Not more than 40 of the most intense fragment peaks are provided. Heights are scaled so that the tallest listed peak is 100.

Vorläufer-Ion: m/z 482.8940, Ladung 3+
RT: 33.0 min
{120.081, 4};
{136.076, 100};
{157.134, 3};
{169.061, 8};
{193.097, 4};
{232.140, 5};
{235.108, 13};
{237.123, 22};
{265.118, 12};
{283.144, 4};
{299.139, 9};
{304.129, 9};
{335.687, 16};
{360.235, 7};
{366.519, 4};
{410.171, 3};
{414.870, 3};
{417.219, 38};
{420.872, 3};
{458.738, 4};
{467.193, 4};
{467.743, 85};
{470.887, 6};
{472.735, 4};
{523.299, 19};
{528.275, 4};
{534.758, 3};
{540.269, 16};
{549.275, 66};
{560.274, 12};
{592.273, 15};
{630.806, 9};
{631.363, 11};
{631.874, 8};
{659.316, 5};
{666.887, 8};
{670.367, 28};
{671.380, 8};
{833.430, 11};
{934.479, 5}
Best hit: EGYYTYFYKGR
ID confidence: 0.99
Precursor error: -1.0 ppm | Matched intensity: 78% | Neutral mass: 1445.660 Da
Ions assigned: 232.140 y2, 360.235 y3, 523.299 y4, 670.367 y5, 335.687 y5++, 833.430 y6, 417.219 y6++, 934.479 y7, 467.743 y7++, 549.275 y8++, 366.519 y8+++, 630.806 y9++, 420.872 y9+++, 659.316 y10++, 458.738 y7-H2O++, 540.269 y8-H2O++, 169.061 b2-H2O, 237.123 internal-YT-CO, 265.118 internal-YT, 120.081 imm. F, 136.076 imm. Y

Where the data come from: Fragmentation = HCD. Origin: chemical peptide synthesis.